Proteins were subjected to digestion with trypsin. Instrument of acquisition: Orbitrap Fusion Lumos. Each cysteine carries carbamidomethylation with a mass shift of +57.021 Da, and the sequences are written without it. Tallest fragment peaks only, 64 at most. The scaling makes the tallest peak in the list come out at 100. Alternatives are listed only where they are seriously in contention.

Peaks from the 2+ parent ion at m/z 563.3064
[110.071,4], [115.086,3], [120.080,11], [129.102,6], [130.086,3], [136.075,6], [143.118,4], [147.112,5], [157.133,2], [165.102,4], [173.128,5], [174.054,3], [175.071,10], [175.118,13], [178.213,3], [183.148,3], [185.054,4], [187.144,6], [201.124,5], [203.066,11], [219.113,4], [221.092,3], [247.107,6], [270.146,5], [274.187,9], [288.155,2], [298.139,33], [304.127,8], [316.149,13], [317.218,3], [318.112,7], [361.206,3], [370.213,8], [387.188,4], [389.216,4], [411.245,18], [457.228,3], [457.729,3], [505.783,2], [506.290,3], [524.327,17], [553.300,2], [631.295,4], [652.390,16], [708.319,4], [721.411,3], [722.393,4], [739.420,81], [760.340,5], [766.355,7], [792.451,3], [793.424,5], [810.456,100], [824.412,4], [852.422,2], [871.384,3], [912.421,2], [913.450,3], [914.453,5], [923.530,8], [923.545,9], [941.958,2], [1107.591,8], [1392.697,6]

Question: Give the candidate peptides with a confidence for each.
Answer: DSLASQLHVR, probability 99%

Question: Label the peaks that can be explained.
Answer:
110.071,Imm-H
173.128,internal-SL-CO
175.071,a2
175.118,y1
185.054,b2-H2O
201.124,internal-SL
203.066,b2
274.187,y2
288.155,a3
298.139,b3-H2O
316.149,b3
361.206,y6-H2O^2+
370.213,y6^2+
387.188,b4
411.245,y3
505.783,y9^2+
524.327,y4
652.390,y5
721.411,y6-H2O
722.393,y6-NH3
739.420,y6
792.451,y7-H2O
793.424,y7-NH3
810.456,y7
852.422,b8
923.545,y8

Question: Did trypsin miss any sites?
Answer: No missed cleavages.

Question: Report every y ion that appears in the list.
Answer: y1, y2, y3, y4, y5, y6, y7, y8 and y9.